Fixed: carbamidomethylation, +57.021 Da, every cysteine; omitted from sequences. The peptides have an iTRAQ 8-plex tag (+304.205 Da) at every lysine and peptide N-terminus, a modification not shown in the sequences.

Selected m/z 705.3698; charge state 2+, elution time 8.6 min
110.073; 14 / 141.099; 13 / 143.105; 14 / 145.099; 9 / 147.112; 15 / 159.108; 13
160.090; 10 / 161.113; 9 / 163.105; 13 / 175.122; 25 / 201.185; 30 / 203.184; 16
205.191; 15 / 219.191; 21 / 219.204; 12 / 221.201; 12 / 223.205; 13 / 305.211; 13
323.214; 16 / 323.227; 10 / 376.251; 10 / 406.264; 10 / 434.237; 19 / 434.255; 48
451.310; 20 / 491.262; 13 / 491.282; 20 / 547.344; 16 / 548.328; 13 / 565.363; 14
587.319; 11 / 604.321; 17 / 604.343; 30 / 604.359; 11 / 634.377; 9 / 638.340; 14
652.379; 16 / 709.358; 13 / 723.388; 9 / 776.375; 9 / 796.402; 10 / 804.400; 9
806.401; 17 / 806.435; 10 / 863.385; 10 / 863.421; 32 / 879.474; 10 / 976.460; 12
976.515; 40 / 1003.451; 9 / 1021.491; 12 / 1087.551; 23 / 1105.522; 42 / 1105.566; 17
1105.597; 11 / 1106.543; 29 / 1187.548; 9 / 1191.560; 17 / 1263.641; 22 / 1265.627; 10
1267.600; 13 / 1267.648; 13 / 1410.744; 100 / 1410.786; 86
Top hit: ELSGDQSLTR [confident, 99%]
Chemical formula: C51[13C]7H100N17[15N]O22 | Precursor mass error: -15.2 ppm | Share of listed intensity explained: 21% | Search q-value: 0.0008 | Residues the ladder does not order: G4-D5, Q6-S7, L8-T9
Annotated peaks:
  175.122 y1 +R
  604.343 y5
  776.375 y7 +GD
  863.421 y8 +S
  976.515 y9 +L
  434.255 b1 +E
  547.344 b2 +L
  634.377 b3 +S
  806.435 b5 +GD
  1021.491 b7 +QS
  587.319 y5-NH3
  406.264 a1

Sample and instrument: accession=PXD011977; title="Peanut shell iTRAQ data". This sample is of Arachis hypogaea origin. Sample conditions: run type: fraction series; material: shell; extract: high-pH reversed-phase peptide fraction; itraq channels: mixed treatment conditions. Enzyme used for proteolysis: trypsin. MS instrument: TripleTOF 5600.